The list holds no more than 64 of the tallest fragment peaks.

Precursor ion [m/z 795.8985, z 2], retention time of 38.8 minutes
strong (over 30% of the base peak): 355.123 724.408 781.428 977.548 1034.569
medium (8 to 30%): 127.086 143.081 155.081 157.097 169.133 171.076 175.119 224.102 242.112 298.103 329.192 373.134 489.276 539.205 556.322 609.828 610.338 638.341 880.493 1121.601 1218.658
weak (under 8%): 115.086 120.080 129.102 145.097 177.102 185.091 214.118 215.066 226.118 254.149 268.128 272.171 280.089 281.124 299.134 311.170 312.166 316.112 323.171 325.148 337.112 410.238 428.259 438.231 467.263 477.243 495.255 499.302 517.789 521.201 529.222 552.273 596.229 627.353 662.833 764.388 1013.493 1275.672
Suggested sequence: (+27.99)-GETGPSGPVGPAGAVGPR, 80%; or something else, 20%
Measured neutral mass: 1589.782 Da
Matched peaks:
- internal GP-CO, 127.086
- internal VG-CO, 129.102
- internal GP, 155.081
- internal VG, 157.097
- y1, 175.119
- internal PS, 185.091
- b2, 215.066
- internal GPS-H2O, 224.102
- internal GPA, 226.118
- internal GPS, 242.112
- internal GPV, 254.149
- y2, 272.171
- b3-H2O, 298.103
- internal GPSG, 299.134
- internal GPVG, 311.170
- y3-NH3, 312.166
- b3, 316.112
- y3, 329.192
- b4-H2O, 355.123
- b4, 373.134
- y4, 428.259
- internal PSGPV, 438.231
- y11++, 489.276
- internal PSGPVG, 495.255
- y5, 499.302
- y12++, 517.789
- b6-H2O, 539.205
- y6, 556.322
- b7-H2O, 596.229
- y14++, 609.828
- y7, 627.353
- y15++, 638.341
- y8, 724.408
- y9, 781.428
- y10, 880.493
- y11, 977.548
- y12, 1034.569
- y13, 1121.601
- y14, 1218.658
- y15, 1275.672

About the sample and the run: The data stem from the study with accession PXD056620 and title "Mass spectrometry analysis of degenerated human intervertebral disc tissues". The biological material was derived from Homo sapiens. Recorded for this sample: material: intervertebral disc; clinical group: degenerative disc disease. Protease used: trypsin. Fragment spectra were generated by HCD and measured on Q Exactive HF.